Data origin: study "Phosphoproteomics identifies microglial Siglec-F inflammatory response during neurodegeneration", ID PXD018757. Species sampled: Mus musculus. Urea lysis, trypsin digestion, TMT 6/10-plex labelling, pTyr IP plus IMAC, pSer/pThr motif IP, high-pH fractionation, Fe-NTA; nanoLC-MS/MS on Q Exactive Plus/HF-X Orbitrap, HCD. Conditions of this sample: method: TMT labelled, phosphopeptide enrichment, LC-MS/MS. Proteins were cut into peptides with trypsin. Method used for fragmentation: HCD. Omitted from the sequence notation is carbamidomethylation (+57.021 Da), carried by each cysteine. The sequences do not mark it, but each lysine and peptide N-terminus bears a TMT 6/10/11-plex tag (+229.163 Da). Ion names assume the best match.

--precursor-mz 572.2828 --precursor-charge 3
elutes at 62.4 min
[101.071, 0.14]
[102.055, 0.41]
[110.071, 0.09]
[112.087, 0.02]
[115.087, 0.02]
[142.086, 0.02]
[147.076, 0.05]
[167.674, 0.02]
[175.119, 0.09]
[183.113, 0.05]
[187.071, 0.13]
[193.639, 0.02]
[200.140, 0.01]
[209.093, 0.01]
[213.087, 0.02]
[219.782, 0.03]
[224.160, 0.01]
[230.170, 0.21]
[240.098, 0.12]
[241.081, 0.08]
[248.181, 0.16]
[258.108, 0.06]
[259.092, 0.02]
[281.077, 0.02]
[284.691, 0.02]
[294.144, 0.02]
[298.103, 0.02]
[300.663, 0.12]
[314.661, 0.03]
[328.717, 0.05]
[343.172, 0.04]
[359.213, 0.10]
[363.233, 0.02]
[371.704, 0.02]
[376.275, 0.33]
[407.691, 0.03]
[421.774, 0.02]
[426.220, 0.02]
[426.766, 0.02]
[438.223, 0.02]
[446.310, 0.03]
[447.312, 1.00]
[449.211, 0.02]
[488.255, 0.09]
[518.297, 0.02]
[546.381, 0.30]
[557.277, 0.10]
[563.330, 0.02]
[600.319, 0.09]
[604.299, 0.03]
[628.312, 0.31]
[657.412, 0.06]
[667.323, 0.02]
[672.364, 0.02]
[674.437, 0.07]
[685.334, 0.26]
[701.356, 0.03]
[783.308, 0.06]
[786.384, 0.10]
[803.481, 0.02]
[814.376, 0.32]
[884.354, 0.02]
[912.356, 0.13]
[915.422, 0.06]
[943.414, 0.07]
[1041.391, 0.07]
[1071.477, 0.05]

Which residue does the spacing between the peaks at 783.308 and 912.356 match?
A difference of 129.048 is observed; it matches glutamate (E), residue mass 129.043.

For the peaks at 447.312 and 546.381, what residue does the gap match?
The gap amounts to 99.069; the matching residue is valine (V) at residue mass 99.068.

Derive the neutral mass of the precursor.
Applying (m/z − 1.00728) × 3 yields 1713.827 Da.

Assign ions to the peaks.
376.275  y1 +K
447.312  y2 +A
224.160  y2(2+)
546.381  y3 +V
674.437  y4 +Q
803.481  y5 +E
359.213  b1 +E
488.255  b2 +E
783.308  b5 +S(ph)AG
912.356  b6 +E
1041.391  b7 +E
657.412  y4-NH3
557.277  b3-H3PO4
628.312  b4-H3PO4
685.334  b5-H3PO4
814.376  b6-H3PO4
943.414  b7-H3PO4
1071.477  b8-H3PO4
884.354  a6
187.071  GE internal
240.098  EQ-H2O internal
241.081  EE-H2O internal
258.108  EQ internal
259.092  EE internal
101.071  Q immonium
102.055  E immonium
230.170  cleaved tag

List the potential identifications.
EES(ph)AGEEQVAK (99%)

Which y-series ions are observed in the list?
y1, y2, y3, y4 and y5.

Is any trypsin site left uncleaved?
Missed sites: 0.

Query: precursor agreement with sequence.
m/z calculated: 572.2815. Resulting error: +2.2 ppm.

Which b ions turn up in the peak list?
b1, b2, b5, b6 and b7.